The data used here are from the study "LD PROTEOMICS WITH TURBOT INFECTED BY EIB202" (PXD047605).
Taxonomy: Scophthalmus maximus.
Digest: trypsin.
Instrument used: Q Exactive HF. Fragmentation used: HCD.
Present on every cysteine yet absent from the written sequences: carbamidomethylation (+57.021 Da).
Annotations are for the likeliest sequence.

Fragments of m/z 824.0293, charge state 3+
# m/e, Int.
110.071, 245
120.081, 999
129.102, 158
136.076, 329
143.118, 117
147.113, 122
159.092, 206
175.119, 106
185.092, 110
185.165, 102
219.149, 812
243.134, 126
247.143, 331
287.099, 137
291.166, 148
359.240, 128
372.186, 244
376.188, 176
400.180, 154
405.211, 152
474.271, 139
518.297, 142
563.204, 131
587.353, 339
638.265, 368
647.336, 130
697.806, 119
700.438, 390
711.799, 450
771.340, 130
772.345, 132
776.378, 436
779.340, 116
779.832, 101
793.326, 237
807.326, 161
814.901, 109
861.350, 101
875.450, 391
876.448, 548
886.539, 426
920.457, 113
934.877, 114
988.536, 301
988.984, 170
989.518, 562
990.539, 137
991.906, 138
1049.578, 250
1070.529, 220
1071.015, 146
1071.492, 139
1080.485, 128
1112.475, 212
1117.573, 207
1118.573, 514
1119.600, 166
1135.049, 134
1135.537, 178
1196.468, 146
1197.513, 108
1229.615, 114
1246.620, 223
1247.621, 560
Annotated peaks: 563.20 -> y4, 807.33 -> y6 +PF, 1196.47 -> y9 +PEY, 861.35 -> y13(2+), 934.88 -> y14(2+) +M(+15.99), 1112.48 -> y17(2+) +ELL, 247.14 -> b2 +FV, 376.19 -> b3 +E, 1080.49 -> b17(2+), 1071.49 -> b17-18(2+), 219.15 -> a2, 110.07 -> H immonium, 120.08 -> F immonium, 136.08 -> Y immonium, 159.09 -> W immonium
Plausible peptides:
1) FVELLM(+15.99)WSDHPEYPFHDEY (90%)
Mods: oxidation on M6
Calculated mass: 2469.0623 Da
Measured neutral mass: 2469.066 Da
Further peaks fit a co-eluting peptide: GDGGLEELVEELNSGK (2+), giving 147.11 -> y1, 287.10 -> b4, 291.17 -> y3, 405.21 -> y4, 518.30 -> y5, 647.34 -> y6, 776.38 -> y7, 875.45 -> y8, 988.54 -> y9, 1117.57 -> y10, 1246.62 -> y11